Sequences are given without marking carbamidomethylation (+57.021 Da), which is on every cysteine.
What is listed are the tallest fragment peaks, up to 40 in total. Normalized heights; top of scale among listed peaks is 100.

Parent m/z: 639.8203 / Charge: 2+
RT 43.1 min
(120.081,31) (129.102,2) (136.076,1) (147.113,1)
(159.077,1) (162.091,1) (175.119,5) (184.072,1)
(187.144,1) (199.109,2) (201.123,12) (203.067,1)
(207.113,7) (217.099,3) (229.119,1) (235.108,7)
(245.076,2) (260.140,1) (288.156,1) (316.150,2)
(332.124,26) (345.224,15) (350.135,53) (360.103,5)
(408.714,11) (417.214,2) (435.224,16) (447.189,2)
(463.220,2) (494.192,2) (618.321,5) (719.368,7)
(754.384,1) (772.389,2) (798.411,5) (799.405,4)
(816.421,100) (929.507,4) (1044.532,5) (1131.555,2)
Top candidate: FSDIPTGTDGIR (99%)
Mods: none; Monoisotopic mass: 1277.6252 Da; Share of listed intensity explained: 92%; Backbone bonds with an ion: 8 of 11; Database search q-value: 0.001; Protein match: Uncharacterized protein (CAUS1442_LOCUS7936, A0A7R9WUI2); Position in protein: 38-49; Measured neutral mass: 1277.626 Da
Fragment matches:
| m/z | ion |
|---|---|
| 816.421 | y8 |
| 350.135 | b3 |
| 120.081 | imm. F |
| 332.124 | b3-H2O |
| 435.224 | a4 |
| 345.224 | y3 |
| 201.123 | internal DI-CO |
| 408.714 | y8 2+ |
| 207.113 | a2 |
| 235.108 | b2 |
| 719.368 | y7 |
| 618.321 | y6 |
| 1044.532 | y10 |
| 798.411 | y8-H2O |
| 175.119 | y1 |
| 929.507 | y9 |
| 217.099 | b2-H2O |
| 199.109 | internal PT |
| 463.220 | b4 |
| 1131.555 | y11 |
| 316.150 | internal SDI |
| 229.119 | internal DI |
| 203.067 | internal SD |
| 159.077 | internal TG |

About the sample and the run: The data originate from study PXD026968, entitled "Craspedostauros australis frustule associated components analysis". Sample: Craspedostauros australis. Experimental condition: material: frustule (cell wall) extract. Cleaved with trypsin. For these measurements the instrument was Q Exactive HF.